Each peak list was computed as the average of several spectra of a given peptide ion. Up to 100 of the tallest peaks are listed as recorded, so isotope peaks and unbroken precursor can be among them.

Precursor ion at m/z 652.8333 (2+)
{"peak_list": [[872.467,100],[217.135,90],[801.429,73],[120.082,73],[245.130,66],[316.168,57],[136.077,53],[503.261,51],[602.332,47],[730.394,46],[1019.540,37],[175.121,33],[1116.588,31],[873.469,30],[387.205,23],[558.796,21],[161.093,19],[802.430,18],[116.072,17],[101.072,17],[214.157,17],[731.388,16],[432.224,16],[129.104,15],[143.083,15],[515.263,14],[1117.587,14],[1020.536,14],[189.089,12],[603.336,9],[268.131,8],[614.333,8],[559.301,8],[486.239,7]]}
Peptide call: STPFAAQVAAE(+57.02)R [0.99]
Modifications: carbamidomethylation on E11
Molecular formula: C56H89N17O19
Matched intensity: 91%
Bonds covered: 9 of 11
Organism: Escherichia coli
Explained peaks: 872.467 y8; 217.135 int PF-CO; 801.429 y7; 120.082 imm. F; 245.130 int PF; 316.168 int PFA; 503.261 y4; 602.332 y5; 730.394 y6; 1019.540 y9; 175.121 y1; 1116.588 y10; 873.469 y8 iso1; 387.205 int PFAA; 558.796 y10++; 161.093 a2; 802.430 y7 iso1; 101.072 imm. Q; 731.388 y6 iso1; 432.224 y3; 143.083 int AA; 515.263 int PFAAQ; 1117.587 y10 iso1; 1020.536 y9 iso1; 189.089 b2; 603.336 y5 iso1; 268.131 b3-H2O; 614.333 int PFAAQV; 559.301 y10++ iso1; 486.239 b5-H2O

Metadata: Origin (species): Escherichia coli. Peptides were fragmented with HCD.